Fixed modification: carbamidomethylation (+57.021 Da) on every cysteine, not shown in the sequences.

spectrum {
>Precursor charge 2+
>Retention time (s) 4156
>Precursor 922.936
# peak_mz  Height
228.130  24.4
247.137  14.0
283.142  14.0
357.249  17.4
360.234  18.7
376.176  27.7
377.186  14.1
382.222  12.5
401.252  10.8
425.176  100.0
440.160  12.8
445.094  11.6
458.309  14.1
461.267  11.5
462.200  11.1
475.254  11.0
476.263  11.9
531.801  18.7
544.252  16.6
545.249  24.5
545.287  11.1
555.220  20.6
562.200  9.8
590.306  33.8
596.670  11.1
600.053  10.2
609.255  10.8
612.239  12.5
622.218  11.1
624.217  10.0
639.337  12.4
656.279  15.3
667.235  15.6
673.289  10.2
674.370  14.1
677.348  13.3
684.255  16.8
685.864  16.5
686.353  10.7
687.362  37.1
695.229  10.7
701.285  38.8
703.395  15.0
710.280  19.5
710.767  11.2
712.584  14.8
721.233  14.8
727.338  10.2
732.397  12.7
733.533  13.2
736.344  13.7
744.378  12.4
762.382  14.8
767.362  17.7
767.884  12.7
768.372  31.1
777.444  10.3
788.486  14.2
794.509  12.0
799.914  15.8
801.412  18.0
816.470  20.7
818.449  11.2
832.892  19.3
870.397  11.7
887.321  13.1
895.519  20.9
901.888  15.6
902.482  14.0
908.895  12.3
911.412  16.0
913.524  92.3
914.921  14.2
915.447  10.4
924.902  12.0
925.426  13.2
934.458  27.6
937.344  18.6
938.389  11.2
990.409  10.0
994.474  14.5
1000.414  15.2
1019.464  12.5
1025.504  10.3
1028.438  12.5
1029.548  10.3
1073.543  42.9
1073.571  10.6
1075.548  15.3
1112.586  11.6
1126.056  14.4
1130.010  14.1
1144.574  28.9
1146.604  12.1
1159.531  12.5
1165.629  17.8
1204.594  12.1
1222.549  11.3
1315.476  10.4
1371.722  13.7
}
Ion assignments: 461.267 [y4], 590.306 [y5 +E], 703.395 [y6 +L], 816.470 [y7 +L], 913.524 [y8 +P], 1073.571 [y9 +C], 1144.574 [y10 +A], 767.884 [y13^2+ +NFE], 425.176 [b3 +YFN], 701.285 [b5 +FE], 686.353 [y6-NH3], 895.519 [y8-H2O], 832.892 [y14-NH3^2+], 555.220 [b4-NH3], 684.255 [b5-NH3], 283.142 [a2], 673.289 [a5]
Rank 1: YFNFEACPLLENISK, probability 99%
Modifications: only the fixed ones; Theoretical neutral mass: 1843.8815 Da; Backbone bonds with an ion: 9 of 14; Cleavage: one end was not made by the enzyme; Residues the ladder does not order: Y1-F2, F4-E5, N12-K15

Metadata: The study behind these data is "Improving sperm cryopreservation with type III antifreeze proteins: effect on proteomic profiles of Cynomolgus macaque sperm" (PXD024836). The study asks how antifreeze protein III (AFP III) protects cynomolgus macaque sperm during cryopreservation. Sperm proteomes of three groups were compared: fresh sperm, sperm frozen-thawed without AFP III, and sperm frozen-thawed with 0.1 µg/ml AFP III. The enzyme used for digestion was trypsin. Measurements were performed with timsTOF Pro as the instrument.